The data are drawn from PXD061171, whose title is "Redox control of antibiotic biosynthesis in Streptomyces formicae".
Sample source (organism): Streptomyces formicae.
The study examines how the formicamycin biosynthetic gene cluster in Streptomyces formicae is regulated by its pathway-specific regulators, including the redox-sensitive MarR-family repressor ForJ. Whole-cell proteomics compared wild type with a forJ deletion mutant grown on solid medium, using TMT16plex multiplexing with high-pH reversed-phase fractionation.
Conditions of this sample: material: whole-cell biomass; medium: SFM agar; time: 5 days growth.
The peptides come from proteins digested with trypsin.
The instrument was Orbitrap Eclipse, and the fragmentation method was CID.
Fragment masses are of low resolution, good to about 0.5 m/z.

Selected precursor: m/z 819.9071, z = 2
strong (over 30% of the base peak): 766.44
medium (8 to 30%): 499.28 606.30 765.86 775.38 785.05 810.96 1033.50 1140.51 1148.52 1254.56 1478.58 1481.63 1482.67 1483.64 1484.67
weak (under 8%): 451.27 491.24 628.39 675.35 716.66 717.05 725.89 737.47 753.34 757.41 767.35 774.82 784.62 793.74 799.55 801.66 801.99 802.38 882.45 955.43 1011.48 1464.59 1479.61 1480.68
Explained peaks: 491.24: b1 | 499.28: y4 | 606.30: b2 | 628.39: y5 | 753.34: b3 | 757.41: y6 | 810.96: precursor-H2O++ | 882.45: b4 | 1011.48: b5 | 1033.50: y8 | 1140.51: b6 | 1148.52: y9 | 1254.56: b7 | 1464.59: b9
Ranked matches:
1) (tmtpro)-WDFEEENPLR | 99%
Theoretical neutral mass: 1637.8010 Da
Intensity explained: 30%
Bond coverage: 8 of 9
Measured neutral mass: 1637.800 Da